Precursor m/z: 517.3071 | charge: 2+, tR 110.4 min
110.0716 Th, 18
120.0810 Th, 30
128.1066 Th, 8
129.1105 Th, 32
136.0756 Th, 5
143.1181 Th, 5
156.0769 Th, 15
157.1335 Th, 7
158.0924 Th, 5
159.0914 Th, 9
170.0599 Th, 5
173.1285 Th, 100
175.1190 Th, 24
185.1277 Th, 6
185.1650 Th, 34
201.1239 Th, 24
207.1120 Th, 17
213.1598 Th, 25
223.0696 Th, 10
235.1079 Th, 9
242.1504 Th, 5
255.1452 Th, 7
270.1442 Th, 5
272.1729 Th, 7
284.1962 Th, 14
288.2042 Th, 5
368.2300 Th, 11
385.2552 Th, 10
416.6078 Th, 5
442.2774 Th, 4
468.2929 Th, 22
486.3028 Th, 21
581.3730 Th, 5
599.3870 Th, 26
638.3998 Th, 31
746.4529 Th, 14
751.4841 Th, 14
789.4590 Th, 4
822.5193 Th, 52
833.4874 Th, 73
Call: SISFLTPLR (99%)
Modified residues: none; Chemical formula: C48H80N12O13; Error: +2.8 ppm; Cleavages seen: 7 of 8; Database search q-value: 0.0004; Residues the ladder does not order: S1-I2
Assignments:
y1: 175.12
y2: 288.20
y3: 385.26
y4: 486.30
y5: 599.39
y6: 746.45
y7: 833.49
b2: 201.12
y1-17: 158.09
y3-17: 368.23
y4-18: 468.29
y5-18: 581.37
b3-18: 270.14
a2: 173.13
int(SF-28): 207.11
int(SF): 235.11
F immonium: 120.08

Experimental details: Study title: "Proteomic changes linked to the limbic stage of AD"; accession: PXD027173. Sample from Homo sapiens. Experimental condition: material: brain tissue, entorhinal cortex; clinical group: Alzheimer's disease (Braak stage III-IV); extract: NAS-d3 chemical acetylation, unenriched peptides (global proteome and acetylome). The peptides result from digestion with trypsin. Measured on Q Exactive HF (HCD).